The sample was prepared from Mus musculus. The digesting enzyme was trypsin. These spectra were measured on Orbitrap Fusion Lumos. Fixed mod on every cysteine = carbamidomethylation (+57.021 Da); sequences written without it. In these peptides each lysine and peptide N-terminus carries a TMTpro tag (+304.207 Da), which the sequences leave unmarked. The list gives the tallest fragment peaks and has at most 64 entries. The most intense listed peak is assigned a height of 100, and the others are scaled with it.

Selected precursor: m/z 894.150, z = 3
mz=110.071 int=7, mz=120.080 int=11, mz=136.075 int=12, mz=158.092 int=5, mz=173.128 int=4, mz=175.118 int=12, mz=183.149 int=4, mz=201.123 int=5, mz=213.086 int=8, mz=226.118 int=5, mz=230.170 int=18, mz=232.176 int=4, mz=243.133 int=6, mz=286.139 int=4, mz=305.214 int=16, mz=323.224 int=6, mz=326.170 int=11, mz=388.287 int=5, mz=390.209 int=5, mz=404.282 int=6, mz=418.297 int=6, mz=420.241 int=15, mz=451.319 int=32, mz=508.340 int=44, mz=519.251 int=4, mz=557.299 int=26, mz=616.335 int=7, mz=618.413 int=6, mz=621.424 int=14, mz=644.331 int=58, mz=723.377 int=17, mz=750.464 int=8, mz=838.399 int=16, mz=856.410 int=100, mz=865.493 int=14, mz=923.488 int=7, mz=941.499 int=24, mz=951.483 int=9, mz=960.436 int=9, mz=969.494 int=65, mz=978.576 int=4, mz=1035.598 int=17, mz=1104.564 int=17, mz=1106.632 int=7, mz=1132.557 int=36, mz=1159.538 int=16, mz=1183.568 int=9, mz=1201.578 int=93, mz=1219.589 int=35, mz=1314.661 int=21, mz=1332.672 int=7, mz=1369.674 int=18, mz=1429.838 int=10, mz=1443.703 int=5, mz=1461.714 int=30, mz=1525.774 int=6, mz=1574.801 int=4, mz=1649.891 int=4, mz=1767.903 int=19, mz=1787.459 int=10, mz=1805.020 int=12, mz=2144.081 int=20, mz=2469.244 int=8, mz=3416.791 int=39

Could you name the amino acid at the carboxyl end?
K, that is, lysine.

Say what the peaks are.
856.410 b5
1201.578 b8-H2O
969.494 b6
644.331 b3
508.340 y2
1132.557 b7
1219.589 b8
451.319 y1
1461.714 b10
557.299 b2
941.499 a6
1314.661 b9-H2O
723.377 b4-H2O
1104.564 a7
1035.598 y7
305.214 cleaved tag
838.399 b5-H2O
420.241 b1
621.424 y3
865.493 y5
136.075 Imm-Y
326.170 int PDL
951.483 b6-H2O
750.464 y4
213.086 int PD
110.071 Imm-H
616.335 a3
1106.632 y8
1332.672 b9
243.133 int LE
201.123 int SL
1443.703 b10-H2O
286.139 int GLD
173.128 int SL-CO
1574.801 b11
978.576 y6

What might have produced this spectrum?
DHSPDLYSLELAGLDELGK
Estimated probability: 99%
Apparently also in the isolation window: VLTLSERPLDFLDLERPLPTPQSEEQSR, 4+, precursor 893.23. Ions: y1 175.118, y3 390.209, y4 519.251, b3 618.413, y8 960.436